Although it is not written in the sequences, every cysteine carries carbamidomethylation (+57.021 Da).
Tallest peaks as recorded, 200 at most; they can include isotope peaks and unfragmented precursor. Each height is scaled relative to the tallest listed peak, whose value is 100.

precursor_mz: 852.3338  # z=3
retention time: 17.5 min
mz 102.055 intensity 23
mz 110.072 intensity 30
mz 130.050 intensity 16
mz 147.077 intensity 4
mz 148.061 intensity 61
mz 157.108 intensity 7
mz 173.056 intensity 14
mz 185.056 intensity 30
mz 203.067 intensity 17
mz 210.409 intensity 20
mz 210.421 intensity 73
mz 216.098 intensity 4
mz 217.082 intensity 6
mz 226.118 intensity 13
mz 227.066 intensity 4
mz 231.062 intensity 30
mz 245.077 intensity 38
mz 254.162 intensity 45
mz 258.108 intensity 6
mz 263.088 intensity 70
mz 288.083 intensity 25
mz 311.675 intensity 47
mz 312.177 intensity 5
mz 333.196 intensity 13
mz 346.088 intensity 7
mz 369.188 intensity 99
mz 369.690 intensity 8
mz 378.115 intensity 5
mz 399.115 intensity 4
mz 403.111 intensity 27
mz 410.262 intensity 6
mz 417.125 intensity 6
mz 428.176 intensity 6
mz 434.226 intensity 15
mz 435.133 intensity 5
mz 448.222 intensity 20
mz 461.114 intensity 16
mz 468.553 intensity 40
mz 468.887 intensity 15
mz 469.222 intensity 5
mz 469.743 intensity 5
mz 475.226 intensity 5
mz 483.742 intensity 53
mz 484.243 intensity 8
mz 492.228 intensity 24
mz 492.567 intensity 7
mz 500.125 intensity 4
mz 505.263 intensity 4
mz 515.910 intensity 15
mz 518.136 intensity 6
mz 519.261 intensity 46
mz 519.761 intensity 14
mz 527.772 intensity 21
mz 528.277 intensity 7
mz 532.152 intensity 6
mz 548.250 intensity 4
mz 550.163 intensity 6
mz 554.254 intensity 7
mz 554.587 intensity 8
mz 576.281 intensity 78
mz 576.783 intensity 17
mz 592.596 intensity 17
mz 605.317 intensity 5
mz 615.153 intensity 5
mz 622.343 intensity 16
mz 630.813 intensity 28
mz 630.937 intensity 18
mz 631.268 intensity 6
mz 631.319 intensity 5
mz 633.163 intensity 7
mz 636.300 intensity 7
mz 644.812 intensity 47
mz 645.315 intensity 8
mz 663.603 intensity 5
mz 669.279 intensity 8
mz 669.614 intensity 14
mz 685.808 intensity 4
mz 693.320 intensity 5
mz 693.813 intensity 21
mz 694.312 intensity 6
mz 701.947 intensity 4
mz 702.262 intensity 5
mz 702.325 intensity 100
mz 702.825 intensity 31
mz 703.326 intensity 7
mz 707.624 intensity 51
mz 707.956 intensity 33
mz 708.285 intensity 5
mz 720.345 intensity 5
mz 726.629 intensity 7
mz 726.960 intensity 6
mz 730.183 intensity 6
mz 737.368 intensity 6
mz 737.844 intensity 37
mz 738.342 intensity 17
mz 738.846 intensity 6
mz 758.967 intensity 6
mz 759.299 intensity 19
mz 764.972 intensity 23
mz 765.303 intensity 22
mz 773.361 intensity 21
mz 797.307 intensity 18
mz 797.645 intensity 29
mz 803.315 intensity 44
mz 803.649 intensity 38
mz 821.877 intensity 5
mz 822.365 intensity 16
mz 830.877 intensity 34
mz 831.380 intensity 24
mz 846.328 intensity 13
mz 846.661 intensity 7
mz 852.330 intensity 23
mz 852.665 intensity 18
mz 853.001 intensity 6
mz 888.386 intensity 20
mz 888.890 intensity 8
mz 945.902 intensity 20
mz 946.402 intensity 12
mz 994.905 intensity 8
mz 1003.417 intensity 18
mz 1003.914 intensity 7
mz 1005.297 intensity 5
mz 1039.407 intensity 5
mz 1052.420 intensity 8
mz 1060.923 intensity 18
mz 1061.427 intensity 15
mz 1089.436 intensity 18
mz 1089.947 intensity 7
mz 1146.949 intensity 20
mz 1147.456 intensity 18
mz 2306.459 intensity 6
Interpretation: RPRPDDSAAANHDAADDDDDGDDE (prob. 99%)
PTMs: none
Molecular formula: C97H143N33O49
Calculated monoisotopic mass: 2553.9712 Da
Share of listed intensity explained: 67%
Bonds covered: 20 of 23
Protein match: High mobility group protein (A0A1I8IJA4)
Precursor neutral mass: 2553.980 Da
Interpreted peaks: 148.06 = y(1); 263.09 = y(2); 378.12 = y(3); 435.13 = y(4); 550.16 = y(5); 254.16 = b(2); 410.26 = b(3); 622.34 = b(5); 311.68 = b(5)^2; 737.37 = b(6); 369.19 = b(6)^2; 448.22 = b(8)^2; 483.74 = b(9)^2; 519.26 = b(10)^2; 576.28 = b(11)^2; 644.81 = b(12)^2; 702.33 = b(13)^2; 737.84 = b(14)^2; 773.36 = b(15)^2; 830.88 = b(16)^2; 888.39 = b(17)^2; 945.90 = b(18)^2; 1003.42 = b(19)^2; 1060.92 = b(20)^2; 1089.44 = b(21)^2; 1146.95 = b(22)^2; 130.05 = y(1)-H2O; 245.08 = y(2)-H2O; 417.13 = y(4)-H2O; 532.15 = y(5)-H2O; 605.32 = b(5)-NH3; 720.35 = b(6)-NH3; 475.23 = b(9)-NH3^2; 636.30 = b(12)-NH3^2; 693.32 = b(13)-H2O^2; 693.81 = b(13)-NH3^2; 821.88 = b(16)-H2O^2; 822.37 = b(16)-NH3^2; 994.91 = b(19)-NH3^2; 1052.42 = b(20)-NH3^2; 846.33 = parent-H2O^3; 852.33 = parent^3; 173.06 = internal-DG; 185.06 = internal-DS-H2O; 203.07 = internal-DS; 231.06 = internal-DD; 258.11 = internal-DAA; 288.08 = internal-DDG; 346.09 = internal-DDD; 403.11 = internal-DDDG; 461.11 = internal-DDDD; 102.06 = imm(E); 110.07 = imm(H); 312.18 = b(5)^2 isotope; 369.69 = b(6)^2 isotope; 484.24 = b(9)^2 isotope; 519.76 = b(10)^2 isotope; 576.78 = b(11)^2 isotope; 645.32 = b(12)^2 isotope; 694.31 = b(13)-NH3^2 isotope; 702.83 = b(13)^2 isotope; 703.33 = b(13)^2 2nd isotope; 738.34 = b(14)^2 isotope; 738.85 = b(14)^2 2nd isotope; 831.38 = b(16)^2 isotope; 846.66 = parent-H2O^3 isotope; 852.67 = parent^3 isotope; 853.00 = parent^3 2nd isotope; 888.89 = b(17)^2 isotope; 946.40 = b(18)^2 isotope; 1003.91 = b(19)^2 isotope; 1061.43 = b(20)^2 isotope; 1089.95 = b(21)^2 isotope; 1147.46 = b(22)^2 isotope

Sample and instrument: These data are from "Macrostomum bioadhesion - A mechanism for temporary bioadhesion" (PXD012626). The sample analysed here came from Macrostomum lignano. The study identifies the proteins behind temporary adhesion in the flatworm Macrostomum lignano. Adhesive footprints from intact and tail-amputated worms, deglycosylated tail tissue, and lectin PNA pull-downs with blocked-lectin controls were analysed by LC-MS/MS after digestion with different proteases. The sample: strain: DV1; material: tail tissue; extract: deglycosylated. The digestion used trypsin. Instrument: Q Exactive (fragmentation by HCD).